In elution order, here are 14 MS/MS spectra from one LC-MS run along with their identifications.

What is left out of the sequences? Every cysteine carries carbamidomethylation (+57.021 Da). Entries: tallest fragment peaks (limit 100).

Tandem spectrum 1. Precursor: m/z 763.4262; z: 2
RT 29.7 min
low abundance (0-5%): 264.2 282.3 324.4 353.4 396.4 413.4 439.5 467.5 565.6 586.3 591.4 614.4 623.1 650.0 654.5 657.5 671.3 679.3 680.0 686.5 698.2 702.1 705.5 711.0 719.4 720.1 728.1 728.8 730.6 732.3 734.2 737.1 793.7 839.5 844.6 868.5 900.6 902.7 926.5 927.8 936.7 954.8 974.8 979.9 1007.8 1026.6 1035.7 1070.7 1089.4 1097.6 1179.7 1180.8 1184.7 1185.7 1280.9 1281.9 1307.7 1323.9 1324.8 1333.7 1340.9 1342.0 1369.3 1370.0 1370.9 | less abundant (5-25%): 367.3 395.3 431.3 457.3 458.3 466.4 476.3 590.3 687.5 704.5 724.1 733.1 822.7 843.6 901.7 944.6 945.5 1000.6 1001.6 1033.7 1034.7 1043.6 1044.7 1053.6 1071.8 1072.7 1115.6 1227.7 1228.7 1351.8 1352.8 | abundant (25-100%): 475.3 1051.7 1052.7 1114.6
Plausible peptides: {"APIIAVTRNDQTAR": "99%"}
Identified fragments:
1051.7: b_10
475.3: y_4
1052.7: b_10 isotope
1114.6: y_10-NH3
944.6: y_8-NH3
457.3: y_4-H2O
1043.6: y_9-NH3
704.5: y_6
1351.8: b_13
1227.7: y_11-NH3
1115.6: y_10-NH3 isotope
395.3: b_4
1228.7: y_11-NH3 isotope
476.3: y_4 isotope
945.5: y_8-NH3 isotope
1352.8: b_13 isotope
590.3: y_5
1044.7: y_9-NH3 isotope
466.4: b_5
1034.7: b_10-NH3
822.7: b_8
367.3: a_4
1033.7: b_10-H2O
282.3: b_3
705.5: y_6 isotope
936.7: b_9
396.4: b_4 isotope
565.6: b_6
264.2: b_3-H2O
1280.9: b_12
1281.9: b_12 isotope
467.5: b_5 isotope
1179.7: b_11
1333.7: b_13-H2O
591.4: y_5 isotope
1035.7: b_10-NH3 isotope

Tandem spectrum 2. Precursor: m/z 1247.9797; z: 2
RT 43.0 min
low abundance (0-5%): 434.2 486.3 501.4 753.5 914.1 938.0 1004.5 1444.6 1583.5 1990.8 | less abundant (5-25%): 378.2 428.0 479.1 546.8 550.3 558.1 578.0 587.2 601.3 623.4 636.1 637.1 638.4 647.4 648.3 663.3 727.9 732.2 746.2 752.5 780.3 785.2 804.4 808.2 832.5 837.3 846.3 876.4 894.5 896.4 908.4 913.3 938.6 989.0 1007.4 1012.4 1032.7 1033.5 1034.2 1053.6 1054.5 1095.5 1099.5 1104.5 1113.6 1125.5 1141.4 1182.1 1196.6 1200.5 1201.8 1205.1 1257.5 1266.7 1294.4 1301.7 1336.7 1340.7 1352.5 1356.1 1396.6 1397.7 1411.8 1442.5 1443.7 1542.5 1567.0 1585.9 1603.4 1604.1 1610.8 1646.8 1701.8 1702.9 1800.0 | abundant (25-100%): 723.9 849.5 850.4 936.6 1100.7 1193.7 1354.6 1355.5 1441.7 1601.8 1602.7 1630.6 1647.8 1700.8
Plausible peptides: {"SCAGCCVVCSPGTYSPDSAGSCR": "99%"}
Identified fragments:
1354.6: y_13
1601.8: y_15
1441.7: y_14
849.5: y_8
1355.5: y_13 isotope
936.6: y_9
1700.8: y_16
1602.7: y_15 isotope
1054.5: b_9
550.3: y_5
1113.6: a_10
1141.4: b_10
1200.5: y_11
752.5: y_7
1701.8: y_16 isotope
832.5: y_8-NH3
1646.8: b_15
1800.0: y_17
1099.5: y_10
876.4: b_8-H2O
1257.5: y_12
1396.6: b_13
1397.7: b_13 isotope
1336.7: y_13-H2O
894.5: b_8
753.5: y_7 isotope

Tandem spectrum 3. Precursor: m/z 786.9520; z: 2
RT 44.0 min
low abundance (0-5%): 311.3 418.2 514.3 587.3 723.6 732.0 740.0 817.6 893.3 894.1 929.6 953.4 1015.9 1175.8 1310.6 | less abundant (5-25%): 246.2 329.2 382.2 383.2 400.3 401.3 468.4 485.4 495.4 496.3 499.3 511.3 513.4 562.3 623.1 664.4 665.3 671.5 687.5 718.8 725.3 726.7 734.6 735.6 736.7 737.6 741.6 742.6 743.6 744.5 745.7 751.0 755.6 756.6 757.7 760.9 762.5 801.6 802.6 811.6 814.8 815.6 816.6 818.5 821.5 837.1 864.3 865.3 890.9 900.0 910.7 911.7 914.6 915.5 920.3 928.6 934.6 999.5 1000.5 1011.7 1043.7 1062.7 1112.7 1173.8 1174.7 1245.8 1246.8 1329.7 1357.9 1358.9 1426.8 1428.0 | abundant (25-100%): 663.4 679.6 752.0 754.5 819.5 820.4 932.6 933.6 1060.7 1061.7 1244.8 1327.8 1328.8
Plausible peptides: {"SQIALKLGVTSNDVK": "99%"}
Identified fragments:
819.5: y_8
932.6: y_9
1060.7: y_10
754.5: b_7
820.4: y_8 isotope
933.6: y_9 isotope
663.4: y_6
1061.7: y_10 isotope
1327.8: b_13
1244.8: y_12
679.6: y_13++
1328.8: b_13 isotope
1173.8: y_11
513.4: b_5
755.6: b_7 isotope
1174.7: y_11 isotope
910.7: b_9
329.2: b_3
562.3: y_5
664.4: y_6 isotope
762.5: y_7
743.6: y_14++
382.2: b_4-H2O
400.3: b_4
1245.8: y_12 isotope
246.2: y_2
623.1: y_12++
914.6: y_9-H2O
811.6: b_8
485.4: a_5
495.4: b_5-H2O
1358.9: y_13 isotope
911.7: b_9 isotope
1357.9: y_13
1011.7: b_10
1426.8: b_14
1428.0: b_14 isotope
311.3: b_3-H2O
514.3: b_5 isotope

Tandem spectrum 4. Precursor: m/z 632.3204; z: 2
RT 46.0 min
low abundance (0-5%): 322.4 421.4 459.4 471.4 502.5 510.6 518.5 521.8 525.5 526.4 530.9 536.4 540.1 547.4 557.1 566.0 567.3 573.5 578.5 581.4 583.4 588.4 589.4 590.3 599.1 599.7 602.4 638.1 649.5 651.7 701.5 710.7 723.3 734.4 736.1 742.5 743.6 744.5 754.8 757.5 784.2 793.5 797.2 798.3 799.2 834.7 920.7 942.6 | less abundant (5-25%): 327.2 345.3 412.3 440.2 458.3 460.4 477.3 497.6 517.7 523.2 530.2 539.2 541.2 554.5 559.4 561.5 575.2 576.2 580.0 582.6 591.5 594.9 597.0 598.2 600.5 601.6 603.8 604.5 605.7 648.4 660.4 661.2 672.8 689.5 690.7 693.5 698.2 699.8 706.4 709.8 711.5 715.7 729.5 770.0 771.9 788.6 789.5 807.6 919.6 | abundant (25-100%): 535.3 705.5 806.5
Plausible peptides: {"DAGTITGLNVM[Oxidation]R": "99%"}
Identified fragments:
806.5: y_7
705.5: y_6
535.3: y_4
919.6: y_8
440.2: b_5-H2O
327.2: b_4-H2O
706.4: y_6 isotope
807.6: y_7 isotope
559.4: b_6
345.3: b_4
648.4: y_5
458.3: b_5
729.5: b_8
942.6: b_10
649.5: y_5 isotope
459.4: b_5 isotope
536.4: y_4 isotope
920.7: y_8 isotope

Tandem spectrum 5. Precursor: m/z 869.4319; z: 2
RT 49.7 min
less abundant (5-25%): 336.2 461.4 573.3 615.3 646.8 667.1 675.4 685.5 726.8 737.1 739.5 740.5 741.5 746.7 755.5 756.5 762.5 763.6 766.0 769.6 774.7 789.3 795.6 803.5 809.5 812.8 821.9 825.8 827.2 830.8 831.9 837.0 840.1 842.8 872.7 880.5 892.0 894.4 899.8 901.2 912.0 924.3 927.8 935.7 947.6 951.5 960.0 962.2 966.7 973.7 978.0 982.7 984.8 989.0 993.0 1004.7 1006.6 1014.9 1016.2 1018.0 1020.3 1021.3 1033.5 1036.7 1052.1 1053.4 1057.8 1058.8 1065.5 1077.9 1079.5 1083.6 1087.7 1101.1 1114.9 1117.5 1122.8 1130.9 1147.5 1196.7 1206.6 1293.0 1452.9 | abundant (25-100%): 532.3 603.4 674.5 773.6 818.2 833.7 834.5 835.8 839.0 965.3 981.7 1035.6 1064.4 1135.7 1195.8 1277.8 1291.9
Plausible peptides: {"AIETQCYVVAAAQTGR": "99%"}
Identified fragments:
674.5: y_7
773.6: y_8
603.4: y_6
532.3: y_5
1195.8: y_11
965.3: b_8
1035.6: y_10
1064.4: b_9
1135.7: b_10
1277.8: b_12
1206.6: b_11
774.7: y_8 isotope
1196.7: y_11 isotope
1036.7: y_10 isotope
461.4: y_4
872.7: y_9
1065.5: b_9 isotope
1117.5: b_10-H2O
685.5: b_6-H2O

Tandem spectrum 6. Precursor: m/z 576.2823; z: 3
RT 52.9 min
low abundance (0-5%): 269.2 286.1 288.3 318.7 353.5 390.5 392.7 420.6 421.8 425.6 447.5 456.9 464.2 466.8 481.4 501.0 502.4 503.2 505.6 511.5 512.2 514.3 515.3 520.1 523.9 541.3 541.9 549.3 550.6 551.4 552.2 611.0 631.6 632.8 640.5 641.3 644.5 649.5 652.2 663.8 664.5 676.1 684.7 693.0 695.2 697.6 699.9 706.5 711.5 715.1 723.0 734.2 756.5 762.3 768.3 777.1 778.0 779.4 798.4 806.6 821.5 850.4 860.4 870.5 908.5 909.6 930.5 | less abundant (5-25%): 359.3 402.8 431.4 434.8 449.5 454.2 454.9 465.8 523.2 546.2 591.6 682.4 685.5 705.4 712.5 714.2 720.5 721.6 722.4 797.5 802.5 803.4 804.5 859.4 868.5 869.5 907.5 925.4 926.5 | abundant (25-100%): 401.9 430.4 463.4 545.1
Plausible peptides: {"ERPWLDAGPCDAALR": "99%"}
Identified fragments:
401.9: y_7++
430.4: y_4
463.4: b_8++
802.5: y_7
868.5: b_7
465.8: y_9++
925.4: b_8
721.6: y_13++
434.8: b_7++
803.4: y_7 isotope
859.4: y_8
431.4: y_4 isotope
926.5: b_8 isotope
454.2: b_8-H2O++
797.5: b_6
869.5: b_7 isotope
705.4: y_6
359.3: y_3
682.4: b_5
798.4: b_6 isotope
860.4: y_8 isotope
286.1: b_2
930.5: y_9
706.5: y_6 isotope
779.4: b_6-H2O
288.3: y_2

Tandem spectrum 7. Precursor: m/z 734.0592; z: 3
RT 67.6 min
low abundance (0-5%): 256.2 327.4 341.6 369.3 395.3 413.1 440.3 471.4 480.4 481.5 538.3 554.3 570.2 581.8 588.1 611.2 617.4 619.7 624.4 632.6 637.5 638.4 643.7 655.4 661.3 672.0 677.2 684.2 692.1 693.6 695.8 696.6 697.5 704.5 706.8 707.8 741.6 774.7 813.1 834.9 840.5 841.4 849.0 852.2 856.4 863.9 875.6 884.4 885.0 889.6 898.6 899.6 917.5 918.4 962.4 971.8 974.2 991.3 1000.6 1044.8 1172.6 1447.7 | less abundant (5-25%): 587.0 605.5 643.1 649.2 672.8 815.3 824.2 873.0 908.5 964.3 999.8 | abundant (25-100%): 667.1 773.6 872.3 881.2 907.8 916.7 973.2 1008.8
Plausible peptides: {"AIAIANTVNCPLFVVHVM[Oxidation]SK": "99%"}
Identified fragments:
916.7: y_16++
881.2: y_15++
1008.8: y_18++
773.6: y_13++
667.1: y_11++
973.2: y_17++
824.2: y_14++
672.8: y_18+++
605.5: y_16-H2O+++
999.8: y_18-H2O++
587.0: y_10++
649.2: y_17+++
256.2: b_3
617.4: y_5
962.4: y_8
1172.6: y_10
637.5: b_7-H2O
369.3: b_4
440.3: b_5
554.3: b_6
840.5: a_9

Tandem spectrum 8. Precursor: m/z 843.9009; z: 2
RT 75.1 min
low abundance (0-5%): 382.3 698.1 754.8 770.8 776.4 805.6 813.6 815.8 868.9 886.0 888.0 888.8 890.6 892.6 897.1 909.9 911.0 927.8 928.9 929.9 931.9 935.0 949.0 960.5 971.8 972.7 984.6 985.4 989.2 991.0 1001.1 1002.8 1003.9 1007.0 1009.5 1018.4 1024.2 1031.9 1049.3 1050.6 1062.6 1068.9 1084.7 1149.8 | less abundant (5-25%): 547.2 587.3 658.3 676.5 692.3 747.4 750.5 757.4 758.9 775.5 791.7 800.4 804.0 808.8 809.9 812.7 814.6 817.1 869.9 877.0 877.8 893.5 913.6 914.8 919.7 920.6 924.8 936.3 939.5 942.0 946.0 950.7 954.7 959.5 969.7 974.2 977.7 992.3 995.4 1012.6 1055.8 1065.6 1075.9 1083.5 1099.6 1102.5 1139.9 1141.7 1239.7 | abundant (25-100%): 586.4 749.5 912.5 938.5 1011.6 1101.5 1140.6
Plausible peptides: {"GGGFEVEVYYPQWR": "99%"}
Identified fragments:
912.5: y_6
586.4: y_4
749.5: y_5
938.5: b_9
1101.5: b_10
1011.6: y_7
1140.6: y_8
775.5: b_8
757.4: b_8-H2O
1141.7: y_8 isotope
913.6: y_6 isotope
658.3: b_7-H2O
1239.7: y_9
1012.6: y_7 isotope
1102.5: b_10 isotope
1083.5: b_10-H2O
939.5: b_9 isotope
750.5: y_5 isotope
547.2: b_6
587.3: y_4 isotope
1084.7: b_10-H2O isotope
776.4: b_8 isotope

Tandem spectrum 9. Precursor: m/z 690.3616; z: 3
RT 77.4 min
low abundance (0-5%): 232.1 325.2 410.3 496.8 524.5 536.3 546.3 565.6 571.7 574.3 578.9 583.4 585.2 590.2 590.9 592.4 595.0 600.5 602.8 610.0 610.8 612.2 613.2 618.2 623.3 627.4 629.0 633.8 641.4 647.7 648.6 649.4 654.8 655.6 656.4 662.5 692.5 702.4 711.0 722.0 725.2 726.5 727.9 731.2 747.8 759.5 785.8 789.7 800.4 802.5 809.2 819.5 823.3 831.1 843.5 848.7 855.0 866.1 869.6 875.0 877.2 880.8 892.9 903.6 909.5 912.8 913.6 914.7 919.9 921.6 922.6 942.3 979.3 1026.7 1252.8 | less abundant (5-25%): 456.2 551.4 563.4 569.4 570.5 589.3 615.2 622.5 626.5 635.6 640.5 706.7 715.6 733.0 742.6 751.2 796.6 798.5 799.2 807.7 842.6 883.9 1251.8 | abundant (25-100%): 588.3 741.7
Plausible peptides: {"SVVGLLAPECAATLVPSGDGR": "99%"}
Identified fragments:
741.7: b_15++
588.3: y_6
589.3: y_6 isotope
626.5: b_13-H2O++
640.5: b_7
751.2: y_15++
635.6: b_13++
706.7: y_14-H2O++ or y_14-NH3++
715.6: y_14++
569.4: b_6
798.5: y_16-H2O++
883.9: y_18-H2O++ or y_18-NH3++
622.5: b_7-H2O
551.4: b_6-H2O
570.5: b_6 isotope
641.4: b_7 isotope
325.2: b_4-H2O
623.3: b_7-H2O isotope

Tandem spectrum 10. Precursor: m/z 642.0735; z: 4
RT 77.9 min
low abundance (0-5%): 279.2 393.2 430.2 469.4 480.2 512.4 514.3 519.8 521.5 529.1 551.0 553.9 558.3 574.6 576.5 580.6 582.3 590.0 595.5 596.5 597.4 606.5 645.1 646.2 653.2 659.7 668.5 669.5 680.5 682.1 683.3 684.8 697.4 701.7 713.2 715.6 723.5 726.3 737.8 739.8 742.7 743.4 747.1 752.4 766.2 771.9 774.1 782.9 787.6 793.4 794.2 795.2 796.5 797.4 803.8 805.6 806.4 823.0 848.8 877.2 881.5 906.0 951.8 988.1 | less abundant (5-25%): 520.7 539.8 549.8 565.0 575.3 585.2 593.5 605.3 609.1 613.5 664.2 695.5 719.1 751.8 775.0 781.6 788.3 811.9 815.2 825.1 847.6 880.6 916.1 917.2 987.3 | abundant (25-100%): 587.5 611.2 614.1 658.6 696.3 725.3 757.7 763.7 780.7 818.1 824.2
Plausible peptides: {"GGYDSIAAAISGLTHITGHEGGEPVR": "99%"}
Identified fragments:
658.6: y_20+++
763.7: y_23+++
725.3: y_22+++
780.7: y_15++
824.2: y_16++
696.3: y_21+++
587.5: y_17+++
818.1: y_24+++
611.2: y_18+++
614.1: y_6
549.8: y_16+++
880.6: y_17++ or y_8
520.7: y_15+++
695.5: y_13++
916.1: y_18++
664.2: b_7
393.2: b_4
806.4: b_9
480.2: b_5

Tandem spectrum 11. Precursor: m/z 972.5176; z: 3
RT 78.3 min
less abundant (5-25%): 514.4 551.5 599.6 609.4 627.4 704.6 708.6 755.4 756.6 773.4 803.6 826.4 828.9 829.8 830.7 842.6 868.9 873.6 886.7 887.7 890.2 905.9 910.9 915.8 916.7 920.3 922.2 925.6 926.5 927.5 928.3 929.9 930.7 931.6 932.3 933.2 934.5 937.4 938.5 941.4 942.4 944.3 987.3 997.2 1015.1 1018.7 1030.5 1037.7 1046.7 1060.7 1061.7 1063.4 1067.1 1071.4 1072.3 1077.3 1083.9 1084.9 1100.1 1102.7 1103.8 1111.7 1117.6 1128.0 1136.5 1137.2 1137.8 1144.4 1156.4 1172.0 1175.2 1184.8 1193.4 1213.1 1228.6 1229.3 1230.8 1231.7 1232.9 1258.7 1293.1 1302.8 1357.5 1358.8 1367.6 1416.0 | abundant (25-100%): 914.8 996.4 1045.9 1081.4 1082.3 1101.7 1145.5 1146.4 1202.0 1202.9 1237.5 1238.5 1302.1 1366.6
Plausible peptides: {"SPEEALQAVYGLIEGKEPSNVGTTKVAK": "99%"}
Identified fragments:
1081.4: y_21++
1145.5: b_11 or y_22++
1202.0: y_23++
1237.5: y_24++
1045.9: y_20++
996.4: y_19++
1101.7: y_11
914.8: y_18++
1302.1: y_25++
1366.6: y_26++
1102.7: y_11 isotope
708.6: y_14++
627.4: b_6
704.6: y_7
773.4: y_15++
1258.7: b_12
925.6: b_9
826.4: b_8
514.4: b_5
1416.0: y_14
1230.8: y_12
755.4: b_7
609.4: b_6-H2O
803.6: y_8

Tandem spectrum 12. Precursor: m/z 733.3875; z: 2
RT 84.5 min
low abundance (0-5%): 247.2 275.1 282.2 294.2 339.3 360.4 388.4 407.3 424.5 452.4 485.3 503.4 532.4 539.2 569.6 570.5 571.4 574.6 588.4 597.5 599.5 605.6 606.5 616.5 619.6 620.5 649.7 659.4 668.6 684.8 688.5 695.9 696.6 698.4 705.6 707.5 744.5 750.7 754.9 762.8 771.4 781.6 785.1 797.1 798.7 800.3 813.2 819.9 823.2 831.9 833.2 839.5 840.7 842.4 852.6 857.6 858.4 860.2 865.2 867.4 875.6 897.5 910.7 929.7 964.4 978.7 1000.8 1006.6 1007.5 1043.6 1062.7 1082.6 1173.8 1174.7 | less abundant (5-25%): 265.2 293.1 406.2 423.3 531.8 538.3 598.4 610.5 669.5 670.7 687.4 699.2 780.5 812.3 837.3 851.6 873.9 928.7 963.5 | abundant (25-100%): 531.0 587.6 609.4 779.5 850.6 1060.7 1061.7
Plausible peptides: {"EYLPIAGLADFTR": "99%"}
Identified fragments:
1060.7: y_10
531.0: y_10++
779.5: y_7
850.6: y_8
1061.7: y_10 isotope
587.6: y_11++
609.4: y_5
851.6: y_8 isotope
780.5: y_7 isotope
687.4: b_6
538.3: y_4
598.4: b_5-H2O
293.1: b_2
265.2: a_2
963.5: y_9
928.7: b_9
610.5: y_5 isotope
406.2: b_3
423.3: y_3
857.6: b_8
275.1: b_2-H2O
688.5: b_6 isotope
388.4: b_3-H2O
1173.8: y_11
539.2: y_4 isotope
964.4: y_9 isotope
858.4: b_8 isotope
599.5: b_5-H2O isotope
485.3: b_4-H2O
929.7: b_9 isotope
1174.7: y_11 isotope
744.5: b_7
839.5: b_8-H2O
407.3: b_3 isotope
424.5: y_3 isotope

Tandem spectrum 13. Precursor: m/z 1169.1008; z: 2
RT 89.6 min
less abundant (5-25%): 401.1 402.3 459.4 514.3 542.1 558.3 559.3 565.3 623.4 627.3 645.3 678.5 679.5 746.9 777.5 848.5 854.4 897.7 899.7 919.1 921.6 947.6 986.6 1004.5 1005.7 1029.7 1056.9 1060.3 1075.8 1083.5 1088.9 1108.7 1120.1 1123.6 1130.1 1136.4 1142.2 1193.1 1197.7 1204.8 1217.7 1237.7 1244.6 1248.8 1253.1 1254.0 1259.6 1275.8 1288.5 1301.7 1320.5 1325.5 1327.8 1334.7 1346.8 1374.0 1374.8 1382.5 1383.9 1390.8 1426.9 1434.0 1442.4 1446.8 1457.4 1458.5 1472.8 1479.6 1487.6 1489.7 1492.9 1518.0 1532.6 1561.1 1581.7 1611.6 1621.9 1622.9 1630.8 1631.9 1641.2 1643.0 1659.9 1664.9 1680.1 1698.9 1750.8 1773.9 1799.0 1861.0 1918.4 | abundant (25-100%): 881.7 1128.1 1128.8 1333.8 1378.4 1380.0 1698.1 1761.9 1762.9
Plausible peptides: {"QGQYVPM[Oxidation]AIEEQVAVIYAGVR": "99%"}
Identified fragments:
1761.9: y_16
1762.9: y_16 isotope
1333.8: y_12
881.7: y_16++
1204.8: y_11
678.5: y_6
402.3: y_4
947.6: y_9
1075.8: y_10
1472.8: b_13-NH3
1518.0: y_14
565.3: y_5
1004.5: b_9
459.4: b_4-H2O
777.5: y_7
848.5: y_8
1446.8: y_13
645.3: a_6
1390.8: b_12
558.3: b_5-H2O
1659.9: b_15
986.6: b_9-H2O
1489.7: b_13
1861.0: y_17
1005.7: b_9 isotope
1664.9: y_15
1334.7: y_12 isotope
1244.6: b_11-H2O
1643.0: b_15-NH3

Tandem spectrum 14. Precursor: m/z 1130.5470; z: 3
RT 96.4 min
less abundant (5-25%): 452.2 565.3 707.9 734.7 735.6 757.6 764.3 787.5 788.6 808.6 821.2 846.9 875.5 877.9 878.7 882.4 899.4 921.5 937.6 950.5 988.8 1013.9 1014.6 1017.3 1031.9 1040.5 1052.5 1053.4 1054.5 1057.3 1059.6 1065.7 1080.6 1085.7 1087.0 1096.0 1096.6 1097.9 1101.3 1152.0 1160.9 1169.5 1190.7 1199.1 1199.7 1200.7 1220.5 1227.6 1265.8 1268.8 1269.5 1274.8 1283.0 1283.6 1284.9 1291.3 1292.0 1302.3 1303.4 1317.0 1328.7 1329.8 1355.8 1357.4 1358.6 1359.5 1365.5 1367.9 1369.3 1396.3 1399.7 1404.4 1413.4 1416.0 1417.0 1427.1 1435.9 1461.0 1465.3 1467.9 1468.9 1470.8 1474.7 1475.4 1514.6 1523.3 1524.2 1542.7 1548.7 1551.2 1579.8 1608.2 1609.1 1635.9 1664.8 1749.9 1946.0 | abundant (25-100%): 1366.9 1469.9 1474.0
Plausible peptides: {"RPPSFGDASVIASELLNSGYEFDEGSVIYNR": "99%"}
Identified fragments:
1469.9: b_28++
1413.4: b_27++
1199.7: y_10
1031.9: b_20++
1474.7: y_12-NH3
1404.4: b_27-H2O++
565.3: y_4
821.2: b_16++
1461.0: b_28-H2O++
1052.5: y_9
1096.0: b_21++
1292.0: b_24++
1467.9: y_27-H2O++
1608.2: b_30++ or y_30-H2O++
921.5: b_18++
1087.0: b_21-H2O++
764.3: b_15++
808.6: y_7
1053.4: y_9 isotope
1328.7: y_11
1548.7: y_13
452.2: y_3
877.9: b_17++
1635.9: y_14
1551.2: b_29++
757.6: b_7
937.6: y_8
1749.9: y_15
988.8: y_17++
1329.8: y_11 isotope
1014.6: b_10
875.5: y_15++
1200.7: y_10 isotope
1169.5: b_22++
707.9: b_14++

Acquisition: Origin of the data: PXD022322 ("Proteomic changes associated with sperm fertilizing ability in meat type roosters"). Sample organism: Gallus gallus. The sample: material: spermatozoa. Proteins were proteolysed with trypsin. Which instrument? LTQ Orbitrap Velos. Fragments were measured at unit resolution, so match them within 0.5 m/z.